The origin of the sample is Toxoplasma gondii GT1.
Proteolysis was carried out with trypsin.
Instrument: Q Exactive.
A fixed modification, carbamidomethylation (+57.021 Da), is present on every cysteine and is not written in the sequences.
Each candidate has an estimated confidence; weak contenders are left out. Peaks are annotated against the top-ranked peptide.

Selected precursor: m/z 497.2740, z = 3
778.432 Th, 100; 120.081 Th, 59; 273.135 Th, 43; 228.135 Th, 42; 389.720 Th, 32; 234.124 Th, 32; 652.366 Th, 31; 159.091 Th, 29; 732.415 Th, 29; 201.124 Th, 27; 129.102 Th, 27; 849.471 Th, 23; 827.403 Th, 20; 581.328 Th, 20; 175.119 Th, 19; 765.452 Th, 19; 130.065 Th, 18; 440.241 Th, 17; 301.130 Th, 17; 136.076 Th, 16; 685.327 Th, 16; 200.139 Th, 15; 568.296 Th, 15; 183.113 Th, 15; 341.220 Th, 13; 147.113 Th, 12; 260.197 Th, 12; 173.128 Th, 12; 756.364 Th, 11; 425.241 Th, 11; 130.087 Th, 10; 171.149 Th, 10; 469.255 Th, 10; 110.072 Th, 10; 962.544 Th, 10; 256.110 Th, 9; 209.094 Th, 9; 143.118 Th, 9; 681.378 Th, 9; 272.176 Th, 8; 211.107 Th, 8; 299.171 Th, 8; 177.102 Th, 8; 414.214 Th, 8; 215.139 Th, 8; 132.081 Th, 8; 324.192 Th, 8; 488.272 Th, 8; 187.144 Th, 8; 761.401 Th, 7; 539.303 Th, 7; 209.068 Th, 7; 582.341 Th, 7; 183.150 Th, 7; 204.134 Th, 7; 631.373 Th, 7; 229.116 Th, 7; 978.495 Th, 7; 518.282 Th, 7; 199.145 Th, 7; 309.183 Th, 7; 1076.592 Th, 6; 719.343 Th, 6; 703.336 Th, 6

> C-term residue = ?
Arginine, i.e. R.

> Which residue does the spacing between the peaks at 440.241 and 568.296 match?
The spacing comes out at 128.055. That corresponds to glutamine (Q), residue mass 128.059.

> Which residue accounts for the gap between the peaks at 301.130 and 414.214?
Spacing 113.084 -> leucine or isoleucine (L/I), residue mass 113.084.

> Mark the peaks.
y1 +R	175.119
y3 +HQ	440.241
y4 +Q	568.296
y5 +L	681.378
y6 +P	778.432
y6^2+	389.720
y7 +A	849.471
y7^2+	425.241
y9 +NL	1076.592
b2 +NW	301.130
b3 +I	414.214
y6-NH3	761.401
a2	273.135
NLA internal	299.171
INL internal	341.220
H immonium	110.072
W immonium	159.091

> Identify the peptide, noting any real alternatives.
NWINLAPLQHQR (confidence 0.99)

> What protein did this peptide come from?
Kelch repeat-containing protein (TGGT1_272030A, S7WCU7), residues 191 to 202.